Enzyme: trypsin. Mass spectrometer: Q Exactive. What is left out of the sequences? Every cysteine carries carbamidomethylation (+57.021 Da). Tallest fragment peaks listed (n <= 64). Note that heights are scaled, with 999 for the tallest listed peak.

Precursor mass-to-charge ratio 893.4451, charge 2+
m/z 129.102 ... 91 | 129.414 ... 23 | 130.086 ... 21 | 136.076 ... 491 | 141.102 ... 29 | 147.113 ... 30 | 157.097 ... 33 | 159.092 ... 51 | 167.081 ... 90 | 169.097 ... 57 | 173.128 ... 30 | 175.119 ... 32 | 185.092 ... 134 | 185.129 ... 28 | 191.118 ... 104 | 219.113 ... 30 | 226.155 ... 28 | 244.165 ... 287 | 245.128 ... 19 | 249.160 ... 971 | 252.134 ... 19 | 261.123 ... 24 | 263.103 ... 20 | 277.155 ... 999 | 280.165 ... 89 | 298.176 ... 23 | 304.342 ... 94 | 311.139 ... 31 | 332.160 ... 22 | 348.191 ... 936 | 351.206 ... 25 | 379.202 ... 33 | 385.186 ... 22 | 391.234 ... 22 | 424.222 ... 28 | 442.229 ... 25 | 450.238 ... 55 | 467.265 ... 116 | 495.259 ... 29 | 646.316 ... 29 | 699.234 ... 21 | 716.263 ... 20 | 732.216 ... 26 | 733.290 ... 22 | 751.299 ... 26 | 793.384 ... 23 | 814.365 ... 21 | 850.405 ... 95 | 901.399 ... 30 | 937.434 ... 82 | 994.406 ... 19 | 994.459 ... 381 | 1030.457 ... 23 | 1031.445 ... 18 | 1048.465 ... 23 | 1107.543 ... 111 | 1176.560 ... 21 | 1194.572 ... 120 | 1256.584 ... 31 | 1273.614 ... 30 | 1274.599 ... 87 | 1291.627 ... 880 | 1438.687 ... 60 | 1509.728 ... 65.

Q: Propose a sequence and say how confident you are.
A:
1) YIAFPSIGSGSNNSFPK | secure, 99%

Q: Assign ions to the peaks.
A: 277.155 -> b2 | 249.160 -> a2 | 348.191 -> b3 | 1291.627 -> y13 | 136.076 -> imm(Y) | 994.459 -> y10 | 244.165 -> y2 | 185.092 -> internal-PS | 1194.572 -> b12 | 467.265 -> a4 | 1107.543 -> y11 | 191.118 -> internal-AF-CO | 850.405 -> y8 | 129.102 -> y1-H2O | 167.081 -> internal-PS-H2O | 280.165 -> internal-PSI-H2O | 1274.599 -> y13-NH3 | 937.434 -> y9 | 1509.728 -> y15 | 1438.687 -> y14 | 157.097 -> internal-PS-CO | 1273.614 -> y13-H2O | 147.113 -> y1 | 219.113 -> internal-AF | 495.259 -> b4 | 646.316 -> y13++ | 185.129 -> internal-IA | 226.155 -> y2-H2O | 442.229 -> internal-PSIGS | 298.176 -> internal-PSI | 793.384 -> y7 | 332.160 -> internal-FPS | 391.234 -> y3 | 130.086 -> y1-NH3 | 1176.560 -> b12-H2O | 245.128 -> internal-FP